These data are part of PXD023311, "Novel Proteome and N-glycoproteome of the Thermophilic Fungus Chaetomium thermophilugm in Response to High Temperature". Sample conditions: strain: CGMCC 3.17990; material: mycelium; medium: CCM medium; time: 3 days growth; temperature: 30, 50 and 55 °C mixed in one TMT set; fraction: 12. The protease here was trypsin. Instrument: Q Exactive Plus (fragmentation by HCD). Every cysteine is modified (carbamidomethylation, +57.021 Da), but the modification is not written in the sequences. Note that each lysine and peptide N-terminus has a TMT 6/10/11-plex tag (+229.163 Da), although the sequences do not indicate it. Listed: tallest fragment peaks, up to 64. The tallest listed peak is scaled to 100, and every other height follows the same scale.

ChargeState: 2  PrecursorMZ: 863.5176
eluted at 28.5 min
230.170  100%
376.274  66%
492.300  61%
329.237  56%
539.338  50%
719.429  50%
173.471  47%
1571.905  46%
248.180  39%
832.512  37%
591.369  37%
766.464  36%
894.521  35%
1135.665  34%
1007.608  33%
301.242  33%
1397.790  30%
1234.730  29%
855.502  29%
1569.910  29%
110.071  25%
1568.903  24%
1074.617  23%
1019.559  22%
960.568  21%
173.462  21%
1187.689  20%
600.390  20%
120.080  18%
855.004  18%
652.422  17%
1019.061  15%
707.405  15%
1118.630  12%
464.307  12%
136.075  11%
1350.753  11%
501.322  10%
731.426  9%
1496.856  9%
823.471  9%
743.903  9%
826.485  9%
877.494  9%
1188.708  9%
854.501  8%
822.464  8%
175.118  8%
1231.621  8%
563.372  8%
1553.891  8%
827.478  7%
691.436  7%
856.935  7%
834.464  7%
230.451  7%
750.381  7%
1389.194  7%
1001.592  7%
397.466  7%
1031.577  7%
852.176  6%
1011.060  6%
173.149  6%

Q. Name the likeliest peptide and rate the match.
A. VYVQLQNLYK
Assignment confidence: firm
Next best: none

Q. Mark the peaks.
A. 230.170 = intact tag | 376.274 = y_1 | 492.300 = b_2 | 329.237 = b_1 | 539.338 = y_2 | 719.429 = b_4 | 832.512 = b_5 | 591.369 = b_3 | 766.464 = y_4 | 894.521 = y_5 | 1135.665 = y_7 | 1007.608 = y_6 | 301.242 = a_1 | 1397.790 = y_9 | 1234.730 = y_8 | 855.502 = parent-NH3^2+ iso1 | 1074.617 = b_7 | 960.568 = b_6 | 1187.689 = b_8 | 855.004 = parent-NH3^2+ | 652.422 = y_3 | 1118.630 = y_7-NH3 | 464.307 = a_2 | 136.075 = Imm-Y | 1350.753 = b_9 | 877.494 = y_5-NH3 | 563.372 = a_3 | 691.436 = a_4

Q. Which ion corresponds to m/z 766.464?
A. The peak at m/z 766.464 is assigned to y_4, which represents the last 4 residues (NLYK), charge 1+.

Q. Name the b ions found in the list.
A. b1, b2, b3, b4, b5, b6, b7, b8 and b9.

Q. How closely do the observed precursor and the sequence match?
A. The m/z should be 863.5188 in theory, so the error is -1.4 ppm.

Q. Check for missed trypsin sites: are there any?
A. Zero.